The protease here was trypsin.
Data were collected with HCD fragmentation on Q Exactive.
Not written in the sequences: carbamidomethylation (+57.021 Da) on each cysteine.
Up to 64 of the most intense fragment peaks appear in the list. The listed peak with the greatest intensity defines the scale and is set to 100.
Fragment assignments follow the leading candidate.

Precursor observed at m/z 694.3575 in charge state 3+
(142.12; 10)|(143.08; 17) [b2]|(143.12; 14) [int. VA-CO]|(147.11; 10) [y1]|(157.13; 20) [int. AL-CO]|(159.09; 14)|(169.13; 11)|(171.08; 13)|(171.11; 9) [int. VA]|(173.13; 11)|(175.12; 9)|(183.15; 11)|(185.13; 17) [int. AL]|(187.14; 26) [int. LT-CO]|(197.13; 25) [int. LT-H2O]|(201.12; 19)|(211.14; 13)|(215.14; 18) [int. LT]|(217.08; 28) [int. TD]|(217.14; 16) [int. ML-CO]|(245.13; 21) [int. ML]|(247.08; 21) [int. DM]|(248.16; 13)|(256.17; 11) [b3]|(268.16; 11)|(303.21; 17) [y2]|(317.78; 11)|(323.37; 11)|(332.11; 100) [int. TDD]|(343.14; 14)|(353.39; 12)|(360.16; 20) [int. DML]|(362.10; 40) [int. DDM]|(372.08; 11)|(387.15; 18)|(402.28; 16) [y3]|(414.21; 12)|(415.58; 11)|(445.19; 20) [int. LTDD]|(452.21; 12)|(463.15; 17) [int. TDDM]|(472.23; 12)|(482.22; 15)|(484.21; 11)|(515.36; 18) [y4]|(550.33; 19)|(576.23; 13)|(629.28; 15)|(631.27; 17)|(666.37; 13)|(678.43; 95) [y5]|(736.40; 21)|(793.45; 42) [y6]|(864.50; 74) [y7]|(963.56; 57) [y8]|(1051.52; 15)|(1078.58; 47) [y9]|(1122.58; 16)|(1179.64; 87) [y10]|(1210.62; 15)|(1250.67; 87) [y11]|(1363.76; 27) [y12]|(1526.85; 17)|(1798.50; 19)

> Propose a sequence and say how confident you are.
AALTDDMLATDVADYLVRK (0.99)

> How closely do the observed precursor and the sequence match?
A theoretical m/z of 694.3576 puts the error at -0.2 ppm.

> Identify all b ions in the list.
b2 and b3.

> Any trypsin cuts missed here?
Missed cleavage count: 1; located after R18.